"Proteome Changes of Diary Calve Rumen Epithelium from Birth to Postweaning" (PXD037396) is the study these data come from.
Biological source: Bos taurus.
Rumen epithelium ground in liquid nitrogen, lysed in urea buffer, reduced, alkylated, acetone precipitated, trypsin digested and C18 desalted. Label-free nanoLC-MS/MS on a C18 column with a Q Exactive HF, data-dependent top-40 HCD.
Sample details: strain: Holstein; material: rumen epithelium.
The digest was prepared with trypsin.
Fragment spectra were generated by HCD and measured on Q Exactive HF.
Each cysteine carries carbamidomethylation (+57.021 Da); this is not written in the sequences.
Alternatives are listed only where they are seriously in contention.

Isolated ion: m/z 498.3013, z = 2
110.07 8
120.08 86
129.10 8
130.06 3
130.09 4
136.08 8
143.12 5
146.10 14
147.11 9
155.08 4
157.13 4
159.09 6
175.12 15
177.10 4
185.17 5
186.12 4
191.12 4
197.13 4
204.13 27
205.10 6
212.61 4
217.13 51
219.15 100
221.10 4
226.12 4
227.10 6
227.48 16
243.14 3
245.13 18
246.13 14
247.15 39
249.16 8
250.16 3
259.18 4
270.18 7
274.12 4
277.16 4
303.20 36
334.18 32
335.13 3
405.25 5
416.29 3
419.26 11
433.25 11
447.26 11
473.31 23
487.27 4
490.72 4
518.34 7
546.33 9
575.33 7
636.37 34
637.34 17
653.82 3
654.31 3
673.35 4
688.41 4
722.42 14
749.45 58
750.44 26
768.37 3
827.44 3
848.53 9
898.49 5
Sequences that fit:
1. FVLYGLVGK - 99%
Error: +2.9 ppm | Intensity explained: 60% | Bond coverage: 8 of 8 | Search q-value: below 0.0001 | Neutral mass: 994.588 Da | Order not shown by the fragments: none
Labelled peaks:
110.07 8 none
120.08 86 imm(F)
129.10 8 y1-H2O
130.06 3 none
130.09 4 y1-NH3
136.08 8 imm(Y)
143.12 5 none
146.10 14 none
147.11 9 y1
155.08 4 none
157.13 4 none
159.09 6 none
175.12 15 none
177.10 4 none
185.17 5 none
186.12 4 y2-H2O
191.12 4 none
197.13 4 none
204.13 27 y2
205.10 6 none
212.61 4 none
217.13 51 none
219.15 100 a2
221.10 4 none
226.12 4 none
227.10 6 none
227.48 16 none
243.14 3 none
245.13 18 none
246.13 14 none
247.15 39 b2
249.16 8 LY-CO internal
250.16 3 none
259.18 4 none
270.18 7 GLV internal
274.12 4 none
277.16 4 LY internal
303.20 36 y3
334.18 32 LYG internal
335.13 3 none
405.25 5 none
416.29 3 y4
419.26 11 none
433.25 11 VLYG internal
447.26 11 LYGL internal
473.31 23 y5
487.27 4 none
490.72 4 none
518.34 7 none
546.33 9 none
575.33 7 none
636.37 34 y6
637.34 17 none
653.82 3 none
654.31 3 none
673.35 4 none
688.41 4 none
722.42 14 none
749.45 58 y7
750.44 26 none
768.37 3 none
827.44 3 none
848.53 9 y8
898.49 5 none